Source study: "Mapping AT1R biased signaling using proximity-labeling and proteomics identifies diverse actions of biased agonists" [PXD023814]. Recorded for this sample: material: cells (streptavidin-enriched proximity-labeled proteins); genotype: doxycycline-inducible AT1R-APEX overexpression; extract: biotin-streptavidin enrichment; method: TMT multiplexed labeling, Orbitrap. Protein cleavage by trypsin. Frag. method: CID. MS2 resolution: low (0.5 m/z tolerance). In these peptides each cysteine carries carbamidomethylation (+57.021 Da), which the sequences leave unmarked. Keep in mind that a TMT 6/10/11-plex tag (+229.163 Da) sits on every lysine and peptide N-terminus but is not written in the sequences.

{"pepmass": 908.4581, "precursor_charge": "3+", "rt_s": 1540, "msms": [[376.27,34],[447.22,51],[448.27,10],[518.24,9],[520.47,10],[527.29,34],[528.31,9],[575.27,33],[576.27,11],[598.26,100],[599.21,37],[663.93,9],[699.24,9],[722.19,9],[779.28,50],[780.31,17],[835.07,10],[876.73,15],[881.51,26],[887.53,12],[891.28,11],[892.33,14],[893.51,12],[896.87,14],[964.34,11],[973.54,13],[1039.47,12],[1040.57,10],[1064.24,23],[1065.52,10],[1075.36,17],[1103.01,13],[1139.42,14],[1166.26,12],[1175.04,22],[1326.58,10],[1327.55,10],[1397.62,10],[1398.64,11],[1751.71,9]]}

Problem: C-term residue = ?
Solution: That is lysine (K).

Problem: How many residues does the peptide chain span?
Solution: Length: 24 residues.

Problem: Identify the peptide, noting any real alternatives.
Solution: SPLAPSEGAGSDVFDGDLGM[Oxidation]GAAK
Probability: 99%

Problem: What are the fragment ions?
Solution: 598.26: b4, 447.22: y2, 779.28: y6, 599.21: b4 iso1, 376.27: y1, 527.29: b3, 575.27: y4, 1175.04: b23^2+, 1075.36: b20^2+, 780.31: y6 iso1, 1139.42: b22^2+, 892.33: y7, 1039.47: b9, 964.34: b18-H2O^2+ or b18-NH3^2+, 1398.64: b13 iso1, 576.27: y4 iso1, 1327.55: y11 iso1, 1326.58: y11, 1040.57: b9 iso1, 448.27: y2 iso1, 1397.62: b13, 722.19: y5, 699.24: b13^2+, 663.93: y11^2+, 528.31: b3 iso1, 518.24: y3

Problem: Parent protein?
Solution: Receptor tyrosine-protein kinase erbB-2 (ERBB2, P04626), residues 1073 to 1096.

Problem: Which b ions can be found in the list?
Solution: b3, b4, b9, b13, b20, b22 and b23.

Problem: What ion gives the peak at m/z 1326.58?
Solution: The signal at m/z 1326.58 corresponds to y11, namely the last 11 residues (FDGDLGMGAAK), charge 1+.